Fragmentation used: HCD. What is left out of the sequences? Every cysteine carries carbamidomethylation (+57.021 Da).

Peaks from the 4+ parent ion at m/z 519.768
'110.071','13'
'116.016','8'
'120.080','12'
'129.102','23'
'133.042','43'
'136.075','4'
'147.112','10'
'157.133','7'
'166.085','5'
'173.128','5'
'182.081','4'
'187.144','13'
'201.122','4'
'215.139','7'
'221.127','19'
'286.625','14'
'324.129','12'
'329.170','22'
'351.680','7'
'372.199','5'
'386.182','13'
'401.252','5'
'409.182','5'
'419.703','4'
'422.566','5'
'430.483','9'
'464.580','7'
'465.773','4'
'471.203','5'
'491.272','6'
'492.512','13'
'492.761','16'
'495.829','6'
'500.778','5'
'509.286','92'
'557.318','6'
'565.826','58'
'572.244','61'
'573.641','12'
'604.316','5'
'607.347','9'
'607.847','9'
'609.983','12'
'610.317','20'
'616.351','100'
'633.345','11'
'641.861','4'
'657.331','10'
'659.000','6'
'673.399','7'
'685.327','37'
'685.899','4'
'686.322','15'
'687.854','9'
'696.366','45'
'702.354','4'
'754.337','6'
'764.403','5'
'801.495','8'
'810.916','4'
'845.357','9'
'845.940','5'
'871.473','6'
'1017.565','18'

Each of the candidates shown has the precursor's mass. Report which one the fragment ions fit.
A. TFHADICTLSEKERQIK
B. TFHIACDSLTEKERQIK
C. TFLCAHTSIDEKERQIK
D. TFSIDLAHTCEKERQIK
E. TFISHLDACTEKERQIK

A: TFHADICTLSEKERQIK.

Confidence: firm, 99%
Ion assignments: 147.11 = y(1)+; 673.40 = y(5)+; 801.50 = y(6)+; 401.25 = y(6)++; 465.77 = y(7)++; 1017.57 = y(8)+; 509.29 = y(8)++; 565.83 = y(9)++; 616.35 = y(10)++; 696.37 = y(11)++; 464.58 = y(11)+++; 845.94 = y(14)++; 609.98 = y(15)+++; 659.00 = y(16)+++; 386.18 = b(3)+; 572.24 = b(5)+; 286.63 = b(5)++; 685.33 = b(6)+; 845.36 = b(7)+; 129.10 = y(1)-H2O+; 557.32 = y(9)-NH3++; 607.35 = y(10)-H2O++; 687.85 = y(11)-NH3++; 221.13 = a(2)+; 657.33 = a(6)+; 173.13 = int. LS-CO; 187.14 = int. TL-CO; 201.12 = int. LS; 215.14 = int. TL; 324.13 = int. HAD; 110.07 = H immonium; 120.08 = F immonium; 133.04 = C(cam) immonium; 607.85 = y(10)-H2O++ isotope; 610.32 = y(15)+++ isotope